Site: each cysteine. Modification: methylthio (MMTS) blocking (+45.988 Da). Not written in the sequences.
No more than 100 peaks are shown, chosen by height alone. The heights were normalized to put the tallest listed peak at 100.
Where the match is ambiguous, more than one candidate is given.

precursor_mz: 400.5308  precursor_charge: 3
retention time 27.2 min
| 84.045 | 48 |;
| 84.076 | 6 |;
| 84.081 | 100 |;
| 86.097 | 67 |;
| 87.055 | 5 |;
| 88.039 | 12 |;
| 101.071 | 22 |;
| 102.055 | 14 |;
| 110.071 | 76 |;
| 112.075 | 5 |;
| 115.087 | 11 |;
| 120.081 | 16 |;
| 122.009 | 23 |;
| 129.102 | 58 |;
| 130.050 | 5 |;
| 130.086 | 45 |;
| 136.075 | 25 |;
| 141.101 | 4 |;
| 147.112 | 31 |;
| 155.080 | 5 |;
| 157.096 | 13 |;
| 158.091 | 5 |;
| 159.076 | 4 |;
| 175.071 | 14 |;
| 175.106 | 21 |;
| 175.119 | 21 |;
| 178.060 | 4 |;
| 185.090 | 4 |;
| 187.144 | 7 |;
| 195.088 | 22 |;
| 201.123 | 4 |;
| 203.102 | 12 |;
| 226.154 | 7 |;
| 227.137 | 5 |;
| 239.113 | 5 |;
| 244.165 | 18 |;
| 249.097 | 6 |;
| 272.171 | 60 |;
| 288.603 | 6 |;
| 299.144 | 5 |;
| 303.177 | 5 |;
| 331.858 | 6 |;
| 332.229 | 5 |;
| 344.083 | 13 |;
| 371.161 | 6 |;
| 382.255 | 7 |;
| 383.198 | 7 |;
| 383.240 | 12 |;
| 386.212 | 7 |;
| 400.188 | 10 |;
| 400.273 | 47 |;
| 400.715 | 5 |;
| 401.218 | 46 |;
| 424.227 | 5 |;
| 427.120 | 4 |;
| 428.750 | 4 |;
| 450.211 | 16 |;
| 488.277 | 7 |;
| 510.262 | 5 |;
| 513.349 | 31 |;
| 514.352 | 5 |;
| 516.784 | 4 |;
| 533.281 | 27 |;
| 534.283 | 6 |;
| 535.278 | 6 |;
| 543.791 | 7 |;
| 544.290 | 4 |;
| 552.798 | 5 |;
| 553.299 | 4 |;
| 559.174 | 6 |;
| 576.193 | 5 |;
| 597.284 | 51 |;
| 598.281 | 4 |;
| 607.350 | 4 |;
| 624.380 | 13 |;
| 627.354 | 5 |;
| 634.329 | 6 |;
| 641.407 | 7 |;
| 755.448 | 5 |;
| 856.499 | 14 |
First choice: CGHTNQLRPK
Match probability: 99%
Modifications: only the fixed ones; Chemical formula: C48H82N18O14S2; Theoretical neutral mass: 1198.5699 Da; Precursor error: +0.5 ppm; Backbone bonds with an ion: 7 of 9; Source protein: Ubiquitin-ribosomal protein eL40A fusion protein (RPL40A, P0CH08); Residues: 115-124; Species: Saccharomyces cerevisiae; Order not fixed by the main ion series: C1-G2, L7-R8
Annotation: 147.112 = y1; 244.165 = y2; 513.349 = y4; 641.407 = y5; 755.448 = y6; 856.499 = y7; 428.750 = y7^2+; 331.858 = y8^3+; 344.083 = b3; 559.174 = b5; 129.102 = y1-18; 130.086 = y1-17; 226.154 = y2-18; 227.137 = y2-17; 382.255 = y3-18; 383.240 = y3-17; 624.380 = y5-17; 488.277 = y8-18^2+; 516.784 = y9-18^2+; 427.120 = b4-18; 122.009 = a1; 84.045 = imm. Q-17; 84.081 = imm. K-17; 86.097 = imm. L/I; 87.055 = imm. N; 101.071 = imm. Q; 110.071 = imm. H; 514.352 = y4 13C

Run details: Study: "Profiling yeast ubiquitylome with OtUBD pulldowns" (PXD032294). The sample comes from Saccharomyces cerevisiae. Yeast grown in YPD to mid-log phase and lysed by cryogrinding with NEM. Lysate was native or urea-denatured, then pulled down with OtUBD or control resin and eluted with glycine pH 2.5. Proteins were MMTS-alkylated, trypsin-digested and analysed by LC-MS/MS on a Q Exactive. Sample details: material: whole cell lysate, affinity pulldown eluate; medium: YPD; time: mid-exponential phase. Cleaved with trypsin. Run on Q Exactive.